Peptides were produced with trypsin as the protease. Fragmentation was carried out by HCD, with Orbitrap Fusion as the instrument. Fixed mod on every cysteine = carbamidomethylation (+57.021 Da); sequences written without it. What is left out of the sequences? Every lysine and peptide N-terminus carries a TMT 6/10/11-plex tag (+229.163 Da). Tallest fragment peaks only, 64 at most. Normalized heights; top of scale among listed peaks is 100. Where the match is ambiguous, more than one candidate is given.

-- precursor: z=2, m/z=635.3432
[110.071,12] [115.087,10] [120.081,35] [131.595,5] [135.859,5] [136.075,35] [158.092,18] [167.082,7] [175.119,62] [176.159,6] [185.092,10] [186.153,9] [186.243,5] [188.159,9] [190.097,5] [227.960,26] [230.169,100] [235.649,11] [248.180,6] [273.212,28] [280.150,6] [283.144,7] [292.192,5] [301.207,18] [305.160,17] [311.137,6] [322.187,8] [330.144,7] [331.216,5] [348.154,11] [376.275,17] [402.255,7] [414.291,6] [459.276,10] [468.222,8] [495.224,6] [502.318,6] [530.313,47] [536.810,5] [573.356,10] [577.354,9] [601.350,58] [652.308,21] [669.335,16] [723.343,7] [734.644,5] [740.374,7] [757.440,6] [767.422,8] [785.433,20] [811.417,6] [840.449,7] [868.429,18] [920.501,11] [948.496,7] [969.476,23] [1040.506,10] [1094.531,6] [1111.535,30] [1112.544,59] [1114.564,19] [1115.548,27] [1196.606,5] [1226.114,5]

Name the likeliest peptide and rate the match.
ATGAAPSYFR
ID confidence: very high

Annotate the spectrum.
230.169 cleaved tag, 175.119 y1+, 601.350 b5+, 530.313 b4+, 136.075 immonium Y, 120.081 immonium F, 273.212 a1+, 969.476 y9+, 652.308 y5-NH3+, 785.433 b7+, 158.092 y1-NH3+, 868.429 y8+, 301.207 b1+, 305.160 y2-NH3+, 669.335 y5+, 348.154 internal PSY, 920.501 a8+, 185.092 internal PS, 573.356 a5+, 459.276 b3+, 767.422 b7-H2O+, 322.187 y2+, 468.222 y3-NH3+, 283.144 internal YF-CO, 330.144 internal PSY-H2O, 402.255 b2+, 723.343 y6-NH3+, 740.374 y6+, 948.496 b8+, 167.082 internal PS-H2O, 502.318 a4+, 495.224 internal PSYF, 311.137 internal YF, 757.440 a7+

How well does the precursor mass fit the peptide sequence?
Taking 635.3431 as the calculated m/z, the error equals +0.2 ppm.

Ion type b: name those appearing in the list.
b1, b2, b3, b4, b5, b7 and b8.